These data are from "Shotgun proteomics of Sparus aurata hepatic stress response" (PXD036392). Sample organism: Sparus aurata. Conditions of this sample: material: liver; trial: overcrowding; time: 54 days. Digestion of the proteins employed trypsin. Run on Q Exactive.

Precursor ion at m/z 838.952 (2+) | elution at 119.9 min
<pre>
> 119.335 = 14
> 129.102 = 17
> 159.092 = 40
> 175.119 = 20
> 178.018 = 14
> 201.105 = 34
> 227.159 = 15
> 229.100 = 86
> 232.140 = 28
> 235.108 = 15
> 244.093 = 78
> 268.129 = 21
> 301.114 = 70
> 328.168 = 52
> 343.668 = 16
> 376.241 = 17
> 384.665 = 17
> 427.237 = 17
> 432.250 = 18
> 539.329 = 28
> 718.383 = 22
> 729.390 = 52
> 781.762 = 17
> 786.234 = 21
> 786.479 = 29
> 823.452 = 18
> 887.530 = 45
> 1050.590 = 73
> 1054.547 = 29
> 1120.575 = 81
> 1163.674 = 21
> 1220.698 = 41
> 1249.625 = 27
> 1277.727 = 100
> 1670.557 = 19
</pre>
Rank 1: NEGVGGIYTGLSAGLLR
Posterior probability: 0.99
Modified residues: none | Explained intensity: 39% | Backbone bonds with an ion: 9 of 16 | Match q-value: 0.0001 | Protein: Mitochondrial 2-oxoglutarate/malate carrier protein (SLC25A11, A0A671WW28) | Taxon: Sparus aurata
Fragment annotation:
<pre>
> 119.335 = 14 = unassigned
> 129.102 = 17 = unassigned
> 159.092 = 40 = unassigned
> 175.119 = 20 = y1
> 178.018 = 14 = unassigned
> 201.105 = 34 = unassigned
> 227.159 = 15 = unassigned
> 229.100 = 86 = unassigned
> 232.140 = 28 = unassigned
> 235.108 = 15 = unassigned
> 244.093 = 78 = b2
> 268.129 = 21 = unassigned
> 301.114 = 70 = b3
> 328.168 = 52 = unassigned
> 343.668 = 16 = unassigned
> 376.241 = 17 = unassigned
> 384.665 = 17 = unassigned
> 427.237 = 17 = unassigned
> 432.250 = 18 = unassigned
> 539.329 = 28 = unassigned
> 718.383 = 22 = unassigned
> 729.390 = 52 = unassigned
> 781.762 = 17 = unassigned
> 786.234 = 21 = unassigned
> 786.479 = 29 = y8
> 823.452 = 18 = unassigned
> 887.530 = 45 = y9
> 1050.590 = 73 = y10
> 1054.547 = 29 = unassigned
> 1120.575 = 81 = unassigned
> 1163.674 = 21 = y11
> 1220.698 = 41 = y12
> 1249.625 = 27 = unassigned
> 1277.727 = 100 = y13
> 1670.557 = 19 = unassigned
</pre>